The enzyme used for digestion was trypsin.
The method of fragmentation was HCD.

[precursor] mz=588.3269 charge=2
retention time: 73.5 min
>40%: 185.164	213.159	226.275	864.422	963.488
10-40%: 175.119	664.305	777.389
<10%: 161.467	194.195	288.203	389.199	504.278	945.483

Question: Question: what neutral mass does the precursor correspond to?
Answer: 1174.639 Da, where the mass equals 2 times (m/z − 1.00728).

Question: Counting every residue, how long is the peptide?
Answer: Number of residues: 10.

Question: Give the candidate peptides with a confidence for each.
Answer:
1) LVVSLC[Carbamidomethyl]SELR (confidence 0.99)

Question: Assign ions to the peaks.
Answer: [(963.488, "y8"), (864.422, "y7"), (185.164, "a2"), (213.159, "b2"), (664.305, "y5"), (777.389, "y6"), (175.119, "y1"), (288.203, "y2"), (945.483, "y8-H2O"), (504.278, "y4"), (389.199, "y6++")]